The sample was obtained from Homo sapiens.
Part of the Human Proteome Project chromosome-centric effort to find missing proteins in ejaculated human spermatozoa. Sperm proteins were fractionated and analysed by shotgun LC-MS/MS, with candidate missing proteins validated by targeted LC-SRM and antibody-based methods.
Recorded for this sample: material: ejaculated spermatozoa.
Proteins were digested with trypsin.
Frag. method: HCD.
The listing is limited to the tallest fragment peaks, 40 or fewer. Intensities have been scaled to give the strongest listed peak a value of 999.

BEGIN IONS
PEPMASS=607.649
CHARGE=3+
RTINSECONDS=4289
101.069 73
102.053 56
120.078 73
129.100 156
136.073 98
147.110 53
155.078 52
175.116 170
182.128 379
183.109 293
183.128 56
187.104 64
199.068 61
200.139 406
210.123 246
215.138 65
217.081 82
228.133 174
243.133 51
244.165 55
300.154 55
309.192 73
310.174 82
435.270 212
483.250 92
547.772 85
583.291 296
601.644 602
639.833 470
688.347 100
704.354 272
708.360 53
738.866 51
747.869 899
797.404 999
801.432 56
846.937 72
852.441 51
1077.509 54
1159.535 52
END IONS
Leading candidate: QVVSELAEC[+57.0215]VRDFLR [very strong, 99%]
Modifications: carbamidomethylation on C9
Elemental formula: C78H129N23O25S
Calculated monoisotopic mass: 1819.9251 Da
Share of listed intensity explained: 78%
Bond coverage: 10 of 14
Protein match: Gem-associated protein 4 (GEMIN4, P57678)
Order taken from the database: C9-D12, F13-L14
Peaks accounted for: 101.069 = a1; 102.053 = Imm-E; 120.078 = Imm-F; 175.116 = y1; 200.139 = a2; 210.123 = b2-H2O; 215.138 = EL-CO internal; 217.081 = SE internal; 228.133 = b2; 243.133 = EL internal; 309.192 = b3-H2O; 310.174 = b3-NH3; 435.270 = y3; 483.250 = y7²⁺; 547.772 = y8²⁺; 583.291 = y9²⁺; 601.644 = parent-H2O³⁺; 639.833 = y10²⁺; 704.354 = y11²⁺; 738.866 = y12-H2O²⁺; 747.869 = y12²⁺; 797.404 = y13²⁺; 846.937 = y14²⁺; 1077.509 = y8-NH3